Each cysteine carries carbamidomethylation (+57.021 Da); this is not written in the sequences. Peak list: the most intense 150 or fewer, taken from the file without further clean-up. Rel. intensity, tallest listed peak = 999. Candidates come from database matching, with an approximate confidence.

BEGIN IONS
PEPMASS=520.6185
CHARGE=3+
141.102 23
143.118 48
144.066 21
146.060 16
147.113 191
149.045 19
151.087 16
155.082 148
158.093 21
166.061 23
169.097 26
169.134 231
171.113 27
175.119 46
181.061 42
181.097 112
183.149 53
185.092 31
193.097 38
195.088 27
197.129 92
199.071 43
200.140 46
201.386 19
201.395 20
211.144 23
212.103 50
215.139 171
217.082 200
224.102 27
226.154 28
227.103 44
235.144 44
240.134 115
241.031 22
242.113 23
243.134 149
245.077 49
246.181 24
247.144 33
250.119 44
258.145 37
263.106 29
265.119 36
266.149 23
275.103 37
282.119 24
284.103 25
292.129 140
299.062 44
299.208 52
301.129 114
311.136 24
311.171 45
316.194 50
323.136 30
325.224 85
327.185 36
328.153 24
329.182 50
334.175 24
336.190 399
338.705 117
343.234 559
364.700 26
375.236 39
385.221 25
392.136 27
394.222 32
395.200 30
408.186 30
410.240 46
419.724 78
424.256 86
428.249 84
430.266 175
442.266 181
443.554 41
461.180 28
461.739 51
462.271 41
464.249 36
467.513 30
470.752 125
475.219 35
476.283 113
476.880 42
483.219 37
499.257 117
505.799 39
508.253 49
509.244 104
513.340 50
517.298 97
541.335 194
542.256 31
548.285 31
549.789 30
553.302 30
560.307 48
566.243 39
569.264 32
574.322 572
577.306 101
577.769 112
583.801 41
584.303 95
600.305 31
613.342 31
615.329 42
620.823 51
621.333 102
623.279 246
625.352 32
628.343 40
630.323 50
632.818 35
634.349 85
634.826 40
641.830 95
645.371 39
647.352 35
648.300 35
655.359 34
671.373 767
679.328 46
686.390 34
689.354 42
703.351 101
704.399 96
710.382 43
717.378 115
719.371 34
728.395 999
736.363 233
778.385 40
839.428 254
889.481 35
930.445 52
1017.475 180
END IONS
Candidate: LEKAVYQGPGSSPVK
Probability correct: 99%
PTMs: none
Chemical formula: C70H114N18O22
Calculated monoisotopic mass: 1558.8355 Da
Intensity explained: 56%
Measured neutral mass: 1558.834 Da
Residues whose order the peaks leave open: L1-E2, K3-A4
Peak labels:
int(AV-28): 143.12
y1: 147.11
int(GP): 155.08
int(PV-28): 169.13
int(AV): 171.11
int(SP): 185.09
int(PV): 197.13
int(KA): 200.14
int(GPG): 212.10
a2: 215.14
int(PGS-18): 224.10
int(EK-18): 240.13
int(PGS): 242.11
b2: 243.13
y2: 246.18
int(EK): 258.15
int(YQ): 292.13
int(KAV): 299.21
int(EKA-18): 311.17
y3-18: 325.22
y7-18^2: 327.19
int(EKA): 329.18
int(AVY): 334.18
y7^2: 336.19
y3: 343.23
y8^2: 364.70
y9-18^2: 419.72
b4-18: 424.26
int(EKAV): 428.25
y4: 430.27
b4: 442.27
int(KAVY): 462.27
a5: 513.34
y5: 517.30
b5: 541.34
y6: 574.32
b12-18^2: 600.31
y7: 671.37
b6-18: 686.39
b6: 704.40
y8-18: 710.38
y8: 728.40
y9-17: 839.43
b8: 889.48

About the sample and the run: MHC-II (I-Ab) complexes were immunoprecipitated with Y-3P antibody, acid-eluted and cleaned by SCX and C18 solid-phase extraction. Bacterial pellets were lysed in SDC and digested with Lys-C/trypsin. Nano-LC C18 reversed phase with positive-mode HCD DDA on a Q Exactive. Enzyme: none (no digestion step). Recorded on Q Exactive.